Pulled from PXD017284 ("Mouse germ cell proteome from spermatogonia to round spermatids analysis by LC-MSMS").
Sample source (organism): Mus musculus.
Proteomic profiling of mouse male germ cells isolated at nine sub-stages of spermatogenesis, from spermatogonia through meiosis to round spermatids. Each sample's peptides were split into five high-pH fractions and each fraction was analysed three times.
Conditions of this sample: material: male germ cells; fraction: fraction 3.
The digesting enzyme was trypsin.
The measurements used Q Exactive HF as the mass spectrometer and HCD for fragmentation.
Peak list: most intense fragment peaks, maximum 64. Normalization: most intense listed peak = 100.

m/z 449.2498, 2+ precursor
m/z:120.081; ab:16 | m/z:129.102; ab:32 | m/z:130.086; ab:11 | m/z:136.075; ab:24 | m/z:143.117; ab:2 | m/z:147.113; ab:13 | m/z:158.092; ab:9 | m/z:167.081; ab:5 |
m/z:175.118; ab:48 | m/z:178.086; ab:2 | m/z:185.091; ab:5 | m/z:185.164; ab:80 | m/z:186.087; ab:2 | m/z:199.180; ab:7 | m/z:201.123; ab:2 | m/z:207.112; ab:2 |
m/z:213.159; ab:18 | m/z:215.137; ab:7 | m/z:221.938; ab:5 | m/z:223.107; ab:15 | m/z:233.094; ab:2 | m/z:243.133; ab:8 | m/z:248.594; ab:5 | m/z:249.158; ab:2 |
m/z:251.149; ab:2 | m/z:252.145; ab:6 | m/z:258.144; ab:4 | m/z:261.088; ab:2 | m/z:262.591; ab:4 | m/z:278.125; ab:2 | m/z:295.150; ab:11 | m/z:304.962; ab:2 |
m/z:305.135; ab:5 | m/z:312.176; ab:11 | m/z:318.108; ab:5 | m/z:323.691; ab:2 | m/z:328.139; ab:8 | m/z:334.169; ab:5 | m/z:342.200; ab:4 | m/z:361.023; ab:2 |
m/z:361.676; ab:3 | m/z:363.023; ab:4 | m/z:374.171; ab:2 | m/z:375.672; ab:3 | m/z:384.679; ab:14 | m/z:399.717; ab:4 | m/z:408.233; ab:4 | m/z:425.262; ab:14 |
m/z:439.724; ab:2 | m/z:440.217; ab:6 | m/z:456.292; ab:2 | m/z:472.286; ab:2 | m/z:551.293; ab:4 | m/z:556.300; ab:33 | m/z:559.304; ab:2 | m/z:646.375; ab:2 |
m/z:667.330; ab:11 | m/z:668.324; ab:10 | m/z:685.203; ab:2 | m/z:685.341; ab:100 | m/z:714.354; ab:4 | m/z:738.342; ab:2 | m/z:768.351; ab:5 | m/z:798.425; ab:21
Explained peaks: 175.118 is y_1, 312.176 is y_2, 425.262 is y_3, 556.300 is y_4, 685.341 is y_5, 798.425 is y_6, 399.717 is y_6++, 213.159 is b_2, 342.200 is b_3, 158.092 is y_1-NH3, 295.150 is y_2-NH3, 408.233 is y_3-NH3, 667.330 is y_5-H2O, 334.169 is y_5-H2O++, 185.164 is a_2, 215.137 is int(IE-CO), 233.094 is int(EM-CO), 243.133 is int(IE), 251.149 is int(LH), 261.088 is int(EM), 374.171 is int(IEM)
Possible sequences: {"VIEMLHR": "very strong, 99%"}
Modifications: none; Precursor error: -5.7 ppm; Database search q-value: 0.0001; Measured neutral mass: 896.485 Da; Order not shown by the fragments: none